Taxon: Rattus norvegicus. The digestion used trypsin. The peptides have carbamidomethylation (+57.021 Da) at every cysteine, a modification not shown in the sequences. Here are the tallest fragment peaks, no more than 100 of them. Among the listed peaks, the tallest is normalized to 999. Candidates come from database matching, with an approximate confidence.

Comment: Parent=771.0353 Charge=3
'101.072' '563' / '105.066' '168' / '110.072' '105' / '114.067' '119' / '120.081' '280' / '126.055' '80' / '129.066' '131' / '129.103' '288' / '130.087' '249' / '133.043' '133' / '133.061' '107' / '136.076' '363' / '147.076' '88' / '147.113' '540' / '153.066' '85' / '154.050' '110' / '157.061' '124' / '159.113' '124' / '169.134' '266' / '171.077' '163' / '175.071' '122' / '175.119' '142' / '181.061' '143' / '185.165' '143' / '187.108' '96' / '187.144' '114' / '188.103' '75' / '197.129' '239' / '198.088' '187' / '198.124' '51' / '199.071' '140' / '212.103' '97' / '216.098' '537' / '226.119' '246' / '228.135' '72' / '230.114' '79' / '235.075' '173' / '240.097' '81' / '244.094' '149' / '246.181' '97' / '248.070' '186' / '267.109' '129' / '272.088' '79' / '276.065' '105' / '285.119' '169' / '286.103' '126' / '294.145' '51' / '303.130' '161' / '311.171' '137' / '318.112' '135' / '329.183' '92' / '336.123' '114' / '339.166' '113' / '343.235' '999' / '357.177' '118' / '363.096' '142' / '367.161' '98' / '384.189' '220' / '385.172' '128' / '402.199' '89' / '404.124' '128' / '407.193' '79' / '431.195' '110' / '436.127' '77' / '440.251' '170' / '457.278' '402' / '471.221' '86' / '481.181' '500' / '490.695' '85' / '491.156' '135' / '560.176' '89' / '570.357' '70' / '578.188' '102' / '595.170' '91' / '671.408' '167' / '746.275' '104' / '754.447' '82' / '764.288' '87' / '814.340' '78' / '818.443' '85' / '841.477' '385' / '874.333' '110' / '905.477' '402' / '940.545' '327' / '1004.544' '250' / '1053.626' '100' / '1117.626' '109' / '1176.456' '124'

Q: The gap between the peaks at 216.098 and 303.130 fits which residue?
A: gap=87.032; residue=serine (S); residue mass=87.032

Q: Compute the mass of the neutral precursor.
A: Subtract 1.00728 from the m/z and multiply the result by 3: 2310.084 Da.

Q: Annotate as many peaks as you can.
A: a1 = 101.072; y1-H2O = 129.103; y1-NH3 = 130.087; imm(C(cam)) = 133.043; int. SS-CO = 147.076; y1 = 147.113; int. SS-H2O = 157.061; int. SV-CO = 159.113; int. PV-CO = 169.134; int. SS = 175.071; int. SV = 187.108; a2 = 188.103; int. PV = 197.129; b2-H2O = 198.088; b2-NH3 = 199.071; int. NP = 212.103; b2 = 216.098; int. LN = 228.135; int. SM(+15.99) = 235.075; int. DQ = 244.094; y2 = 246.181; int. SC = 248.070; int. CD = 276.065; b3-H2O = 285.119; b3-NH3 = 286.103; b3 = 303.130; int. NPV = 311.171; int. SM(+15.99)T-H2O = 318.112; int. SQI = 329.183; int. SM(+15.99)T = 336.123; y3 = 343.235; int. SCD = 363.096; b4-H2O = 384.189; b4-NH3 = 385.172; b4 = 402.199; int. CDQ = 404.124; y4-NH3 = 440.251; y4 = 457.278; b5-H2O = 471.221; int. SCDQ = 491.156; y5 = 570.357; y6 = 671.408; b7-H2O = 746.275; y7-CH4SO = 754.447; b7 = 764.288; y7 = 818.443; y8-CH4SO = 841.477; b8-H2O = 874.333; y8 = 905.477; y9-CH4SO = 940.545; y9 = 1004.544; y10-CH4SO = 1053.626; y10 = 1117.626; b11-H2O = 1176.456

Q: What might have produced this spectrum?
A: QSSVSCDQSSQIVSM(+15.99)TLNPVK
How sure: 0.99